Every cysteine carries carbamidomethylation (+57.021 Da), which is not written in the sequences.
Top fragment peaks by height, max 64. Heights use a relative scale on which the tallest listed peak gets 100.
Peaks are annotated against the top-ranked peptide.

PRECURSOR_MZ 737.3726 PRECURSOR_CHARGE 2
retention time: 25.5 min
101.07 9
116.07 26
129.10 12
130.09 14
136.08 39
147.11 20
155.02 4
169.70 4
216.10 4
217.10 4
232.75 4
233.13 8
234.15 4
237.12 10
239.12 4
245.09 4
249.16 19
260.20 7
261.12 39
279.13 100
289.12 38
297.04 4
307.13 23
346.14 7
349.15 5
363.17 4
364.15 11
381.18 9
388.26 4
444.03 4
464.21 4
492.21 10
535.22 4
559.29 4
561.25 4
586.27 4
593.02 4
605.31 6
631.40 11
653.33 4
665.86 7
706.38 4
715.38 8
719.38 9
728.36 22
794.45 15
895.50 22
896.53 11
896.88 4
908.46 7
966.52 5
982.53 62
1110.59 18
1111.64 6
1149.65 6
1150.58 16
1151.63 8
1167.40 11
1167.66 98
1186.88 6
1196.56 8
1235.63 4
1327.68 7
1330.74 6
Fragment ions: 147.11 -> y1, 260.20 -> y2, 388.26 -> y3, 794.45 -> y6, 895.50 -> y7, 982.53 -> y8, 1110.59 -> y9, 307.13 -> b2, 364.15 -> b3, 492.21 -> b4, 129.10 -> y1-H2O, 130.09 -> y1-NH3, 1150.58 -> y10-NH3, 289.12 -> b2-H2O, 346.14 -> b3-H2O, 116.07 -> a1, 279.13 -> a2, 464.21 -> a4, 728.36 -> precursor-H2O^2, 216.10 -> int. QS, 349.15 -> int. YGQ, 101.07 -> Imm-Q, 136.08 -> Imm-Y
First choice: (+42.01)-TYGQSTYSRQIK - secure
Chemical formula: C64H100N18O22
Mass error: +3.2 ppm
Explained intensity: 57%
Bond coverage: 8 of 11
From protein: 26S proteasome regulatory subunit 7 (PSMC2, P35998)
Observed mass: 1472.731 Da

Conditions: Sample origin: Homo sapiens. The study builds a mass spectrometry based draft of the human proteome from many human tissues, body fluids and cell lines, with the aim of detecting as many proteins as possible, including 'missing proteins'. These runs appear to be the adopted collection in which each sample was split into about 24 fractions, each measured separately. Proteolytic enzyme: trypsin. Note that fragmentation was by HCD.